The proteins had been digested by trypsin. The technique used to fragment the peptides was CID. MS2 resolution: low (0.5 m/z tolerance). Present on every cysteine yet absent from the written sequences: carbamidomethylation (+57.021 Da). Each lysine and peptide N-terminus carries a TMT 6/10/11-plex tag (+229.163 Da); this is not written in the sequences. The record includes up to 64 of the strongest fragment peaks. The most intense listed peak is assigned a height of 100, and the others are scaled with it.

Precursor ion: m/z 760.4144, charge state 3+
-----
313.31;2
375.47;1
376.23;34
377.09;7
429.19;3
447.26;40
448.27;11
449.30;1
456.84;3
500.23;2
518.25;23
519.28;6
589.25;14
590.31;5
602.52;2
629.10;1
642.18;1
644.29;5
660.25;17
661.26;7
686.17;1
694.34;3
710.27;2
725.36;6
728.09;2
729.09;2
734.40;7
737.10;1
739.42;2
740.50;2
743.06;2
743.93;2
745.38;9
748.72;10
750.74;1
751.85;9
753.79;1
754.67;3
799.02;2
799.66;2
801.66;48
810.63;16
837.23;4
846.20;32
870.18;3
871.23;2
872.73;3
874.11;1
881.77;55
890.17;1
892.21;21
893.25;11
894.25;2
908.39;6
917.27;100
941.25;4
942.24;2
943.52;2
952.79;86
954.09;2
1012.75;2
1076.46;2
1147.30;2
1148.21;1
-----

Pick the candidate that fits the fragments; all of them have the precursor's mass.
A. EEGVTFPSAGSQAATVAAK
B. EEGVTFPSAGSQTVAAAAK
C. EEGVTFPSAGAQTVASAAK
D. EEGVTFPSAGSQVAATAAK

Result: B, EEGVTFPSAGSQTVAAAAK. Matched fragment ions of the b and y series: 10 for A, 12 for B, 10 for C and 10 for D.

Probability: 99%
Peaks accounted for:
y1+ 376.23
y1+ iso1 377.09
y2-H2O+ 429.19
y2+ 447.26
y2+ iso1 448.27
y3+ 518.25
y3+ iso1 519.28
y4+ 589.25
y4+ iso1 590.31
b4+ 644.29
y5+ 660.25
y5+ iso1 661.26
y13++ 694.34
b12++ 710.27
b5+ 745.38
b13-H2O++ 751.85
b14-H2O++ 801.66
b14++ 810.63
b15++ 846.20
b16++ 881.77
b17++ 917.27
b18-H2O++ 943.52
b18++ 952.79